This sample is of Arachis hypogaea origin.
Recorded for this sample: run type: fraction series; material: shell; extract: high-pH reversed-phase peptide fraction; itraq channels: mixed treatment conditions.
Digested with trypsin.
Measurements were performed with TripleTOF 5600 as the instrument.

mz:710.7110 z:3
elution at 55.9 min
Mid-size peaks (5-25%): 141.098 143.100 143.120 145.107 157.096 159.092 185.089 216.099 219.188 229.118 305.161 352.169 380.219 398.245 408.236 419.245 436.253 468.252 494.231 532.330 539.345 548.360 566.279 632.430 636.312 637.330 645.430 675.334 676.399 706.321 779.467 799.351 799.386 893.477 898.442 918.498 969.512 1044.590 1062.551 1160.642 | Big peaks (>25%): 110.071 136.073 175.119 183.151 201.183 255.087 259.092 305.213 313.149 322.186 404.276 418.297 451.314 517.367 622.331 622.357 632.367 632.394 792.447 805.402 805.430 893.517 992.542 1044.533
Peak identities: {"imm(Y)": 136.073, "y1+": 175.119, "y2-NH3+": 305.161, "cleaved tag": 305.213, "y2+": 322.186, "b1+": 418.297, "y6+": 636.312, "y7+": 799.386, "b4+": 805.430, "y8+": 898.442, "b5+": 918.498, "b7-H2O+": 1044.533, "b7+": 1062.551}
Proposed peptide: (itraq8)-IEEELGSVAVYAGAN(deam)FR (prob. 75%); (itraq8)-IEEELGSVRYAGEAFR (prob. 15%)
Neutral mass: 2129.111 Da